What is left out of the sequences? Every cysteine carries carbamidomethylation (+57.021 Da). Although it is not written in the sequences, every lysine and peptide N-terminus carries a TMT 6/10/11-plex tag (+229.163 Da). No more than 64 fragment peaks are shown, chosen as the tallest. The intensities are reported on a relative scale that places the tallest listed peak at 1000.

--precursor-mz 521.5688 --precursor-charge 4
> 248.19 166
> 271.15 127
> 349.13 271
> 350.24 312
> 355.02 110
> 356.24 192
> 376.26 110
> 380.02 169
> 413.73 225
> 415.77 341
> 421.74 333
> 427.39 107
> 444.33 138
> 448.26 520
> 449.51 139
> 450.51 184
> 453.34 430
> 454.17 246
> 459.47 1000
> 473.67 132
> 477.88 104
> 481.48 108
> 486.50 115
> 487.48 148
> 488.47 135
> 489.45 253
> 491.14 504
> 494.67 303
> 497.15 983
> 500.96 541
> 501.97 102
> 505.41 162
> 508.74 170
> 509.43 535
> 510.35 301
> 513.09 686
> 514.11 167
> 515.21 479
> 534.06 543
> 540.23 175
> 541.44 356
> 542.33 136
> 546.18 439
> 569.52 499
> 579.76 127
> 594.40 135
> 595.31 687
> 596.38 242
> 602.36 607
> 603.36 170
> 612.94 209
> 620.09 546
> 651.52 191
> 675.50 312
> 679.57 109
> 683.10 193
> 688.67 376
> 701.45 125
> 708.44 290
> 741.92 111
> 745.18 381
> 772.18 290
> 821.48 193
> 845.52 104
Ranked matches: {"SHSPAKPVLIFVSSR": "90%"}
PTMs: only the fixed ones | Chemical formula: C90[13C]8H161N23[15N]2O24 | Theoretical neutral mass: 2082.2355 Da | Precursor mass error: +5.1 ppm | Protein match: Activating signal cointegrator 1 complex subunit 3 (ASCC3, Q8N3C0) | Protein's organism: Homo sapiens | Measured neutral mass: 2082.246 Da | Residues whose order the peaks leave open: S1-S3, P4-K6, P7-V8, S13-R15
Marked peaks:
* 271.15 = b3 2+
* 349.13 = y3
* 421.74 = b8 3+
* 448.26 = y4
* 497.15 = b10 3+
* 509.43 = y9 2+
* 515.21 = y12 3+
* 534.06 = b6 2+
* 541.44 = b3
* 542.33 = b3 isotope
* 546.18 = b11 3+
* 595.31 = y5
* 596.38 = y5 isotope
* 688.67 = b9 2+
* 708.44 = y6
* 745.18 = b10 2+
* 772.18 = y12 2+
* 821.48 = y7

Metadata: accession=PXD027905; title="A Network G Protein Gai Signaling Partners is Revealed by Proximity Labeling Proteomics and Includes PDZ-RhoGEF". Taxonomy: Homo sapiens. Cleaved with trypsin. Run on Orbitrap Fusion, fragmented with CID. The fragment scans are low resolution (about ±0.5 m/z).